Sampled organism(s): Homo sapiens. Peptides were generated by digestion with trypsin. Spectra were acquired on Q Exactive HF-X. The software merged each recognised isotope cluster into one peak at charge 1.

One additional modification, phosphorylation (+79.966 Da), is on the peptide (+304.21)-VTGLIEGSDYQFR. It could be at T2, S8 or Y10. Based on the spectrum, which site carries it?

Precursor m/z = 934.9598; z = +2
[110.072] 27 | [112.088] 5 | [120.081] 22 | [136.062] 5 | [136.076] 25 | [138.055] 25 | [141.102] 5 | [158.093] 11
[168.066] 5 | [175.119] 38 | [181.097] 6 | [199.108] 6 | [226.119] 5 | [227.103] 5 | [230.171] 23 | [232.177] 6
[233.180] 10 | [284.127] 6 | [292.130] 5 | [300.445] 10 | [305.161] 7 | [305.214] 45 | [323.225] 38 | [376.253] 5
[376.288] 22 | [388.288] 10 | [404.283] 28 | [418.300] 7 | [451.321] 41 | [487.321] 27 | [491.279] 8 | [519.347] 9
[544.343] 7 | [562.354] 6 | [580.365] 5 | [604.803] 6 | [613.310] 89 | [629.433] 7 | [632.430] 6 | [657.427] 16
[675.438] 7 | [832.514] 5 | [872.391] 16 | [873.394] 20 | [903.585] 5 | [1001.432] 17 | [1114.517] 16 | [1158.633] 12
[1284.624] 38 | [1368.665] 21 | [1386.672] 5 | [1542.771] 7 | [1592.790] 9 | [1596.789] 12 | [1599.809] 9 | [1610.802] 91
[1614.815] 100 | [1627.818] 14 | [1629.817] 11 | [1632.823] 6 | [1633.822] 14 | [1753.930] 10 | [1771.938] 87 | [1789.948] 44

The modification is placed on T2, which gives (+304.21)-VT(+79.97)GLIEGSDYQFR. Checked against y7 at 872.391, y8 at 1001.432 and y11 at 1284.624: T2 fits, no fit for S8. For y4 at 613.310, y8 at 1001.432 and y11 at 1284.624, T2 gives a match and placement on Y10 gives none.

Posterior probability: 0.99
Peak identities:
613.310  y4
305.214  whole tag
175.119  y1
1284.624  y11
404.283  b1
487.321  b2-H3PO4
136.076  imm Y
376.288  a1
120.081  imm F
1001.432  y8
872.391  y7
657.427  b4-H3PO4
1114.517  y9
1158.633  b9-H3PO4
158.093  y1-NH3
544.343  b3-H3PO4
305.161  y2-NH3
112.088  imm R-NH3